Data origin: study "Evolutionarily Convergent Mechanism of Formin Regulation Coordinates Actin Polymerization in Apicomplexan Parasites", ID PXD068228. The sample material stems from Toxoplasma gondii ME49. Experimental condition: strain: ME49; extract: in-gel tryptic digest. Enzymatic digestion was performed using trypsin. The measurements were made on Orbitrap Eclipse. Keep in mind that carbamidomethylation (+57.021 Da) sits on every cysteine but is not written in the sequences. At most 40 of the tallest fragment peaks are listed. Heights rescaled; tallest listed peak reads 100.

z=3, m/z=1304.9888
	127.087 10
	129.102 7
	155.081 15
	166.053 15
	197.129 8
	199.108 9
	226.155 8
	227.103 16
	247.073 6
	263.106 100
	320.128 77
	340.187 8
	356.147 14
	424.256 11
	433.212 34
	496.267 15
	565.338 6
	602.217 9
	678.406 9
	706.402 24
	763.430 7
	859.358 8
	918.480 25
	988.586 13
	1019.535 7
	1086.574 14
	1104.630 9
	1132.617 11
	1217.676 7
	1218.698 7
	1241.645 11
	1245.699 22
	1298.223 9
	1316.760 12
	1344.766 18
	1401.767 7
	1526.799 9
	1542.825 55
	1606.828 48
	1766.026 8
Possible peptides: {"RGPANPLPDTIIVM(+15.99)DPKPEIPVVQPEEMDEGVLGPM(+15.99)": "80%", "RGPANPLPDTIIVMDPKPEIPVVQPEEM(+15.99)DEGVLGPM(+15.99)": "10%"}
Same sequence; the site is what is uncertain.
Source protein: 40S ribosomal protein S3 (RPS3, S8EZS1); Protein positions: 220-255; Organism: Toxoplasma gondii; Measured neutral mass: 3911.945 Da
What each peak is, assuming the first: 263.106 is y(2), 320.128 is y(3), 1542.825 is b(15)-CH4SO, 1606.828 is b(15), 433.212 is y(4), 918.480 is b(9), 706.402 is b(7), 1245.699 is b(12), 1344.766 is b(13), 227.103 is PE internal, 496.267 is b(5), 155.081 is GP internal, 166.053 is y(1), 356.147 is PEE internal, 1132.617 is b(11), 424.256 is PVVQ internal, 127.087 is GP-CO internal, 602.217 is PEEMD internal, 678.406 is a(7), 199.108 is y(2)-CH4SO, 197.129 is PV internal, 340.187 is PEI internal, 226.155 is PK internal, 1019.535 is b(10), 565.338 is PKPEI internal, 247.073 is MD internal